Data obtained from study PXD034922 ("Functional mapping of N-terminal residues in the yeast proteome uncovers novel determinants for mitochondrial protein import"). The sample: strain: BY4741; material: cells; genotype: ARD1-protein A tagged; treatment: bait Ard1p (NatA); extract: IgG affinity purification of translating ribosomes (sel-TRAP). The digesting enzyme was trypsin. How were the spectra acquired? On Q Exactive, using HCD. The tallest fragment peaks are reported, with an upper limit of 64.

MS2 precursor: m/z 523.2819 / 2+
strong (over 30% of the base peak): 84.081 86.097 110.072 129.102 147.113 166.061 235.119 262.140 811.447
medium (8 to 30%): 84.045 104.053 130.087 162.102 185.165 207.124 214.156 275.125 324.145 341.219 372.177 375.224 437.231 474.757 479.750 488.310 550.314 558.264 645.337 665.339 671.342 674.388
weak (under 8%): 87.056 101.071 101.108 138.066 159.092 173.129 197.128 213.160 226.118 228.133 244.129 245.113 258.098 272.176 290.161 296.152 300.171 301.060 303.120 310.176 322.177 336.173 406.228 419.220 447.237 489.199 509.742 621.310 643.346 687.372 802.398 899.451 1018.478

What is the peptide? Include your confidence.
PHHWLLDK
Confidence in the match: 0.99
Other candidates: none

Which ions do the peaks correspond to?
84.08 is imm K-NH3, 86.10 is imm L/I, 101.11 is imm K, 110.07 is imm H, 129.10 is y1-H2O, 130.09 is y1-NH3, 147.11 is y1, 159.09 is imm W, 207.12 is a2, 235.12 is b2, 244.13 is y2-H2O, 245.11 is y2-NH3, 262.14 is y2, 272.18 is int(WL-CO), 275.13 is int(HH), 296.15 is int(HW-CO), 300.17 is int(WL), 324.15 is int(HW), 336.17 is b5++, 372.18 is b3, 375.22 is y3, 406.23 is y6++, 437.23 is int(HWL), 474.76 is y7++, 488.31 is y4, 550.31 is int(HWLL), 643.35 is a5, 671.34 is b5, 674.39 is y5, 811.45 is y6, 899.45 is b7

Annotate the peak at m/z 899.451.
m/z 899.451 is identified as b7, representing the first 7 residues (PHHWLLD), charge 1+.

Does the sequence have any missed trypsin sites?
No missed cleavages.

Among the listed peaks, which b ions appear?
b2, b3, b5 and b7.